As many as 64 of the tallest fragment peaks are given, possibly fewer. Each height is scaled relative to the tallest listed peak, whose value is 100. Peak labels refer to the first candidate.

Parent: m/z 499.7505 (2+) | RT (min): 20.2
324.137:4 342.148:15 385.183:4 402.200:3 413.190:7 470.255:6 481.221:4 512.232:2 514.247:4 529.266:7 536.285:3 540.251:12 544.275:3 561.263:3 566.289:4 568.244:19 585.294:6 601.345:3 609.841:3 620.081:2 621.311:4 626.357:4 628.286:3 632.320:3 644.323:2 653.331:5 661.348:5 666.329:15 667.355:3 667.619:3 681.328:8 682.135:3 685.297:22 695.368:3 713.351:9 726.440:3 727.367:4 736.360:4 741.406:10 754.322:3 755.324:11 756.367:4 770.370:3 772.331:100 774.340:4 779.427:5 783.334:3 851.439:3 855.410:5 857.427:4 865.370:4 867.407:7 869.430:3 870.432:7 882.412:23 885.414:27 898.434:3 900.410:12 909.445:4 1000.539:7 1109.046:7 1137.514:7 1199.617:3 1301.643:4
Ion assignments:
y2-H2O: 324.137
y2: 342.148
y3: 413.190
y4: 514.247
y5: 628.286
y6: 685.297
y7-H2O: 754.322
y7: 772.331
y8-H2O: 867.407
y8: 885.414
First choice: ILSGNTAHW, 99%
Modifications: none | Calculated monoisotopic mass: 997.4981 Da | Error: -11.7 ppm | Share of listed intensity explained: 39% | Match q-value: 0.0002 | Order not fixed by the main ion series: H8-W9

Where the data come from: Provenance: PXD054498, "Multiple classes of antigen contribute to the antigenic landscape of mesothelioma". Organism(s): Homo sapiens. The workflow contained no protease digestion step. Note that the instrument was Bruker Daltonics timsTOF series.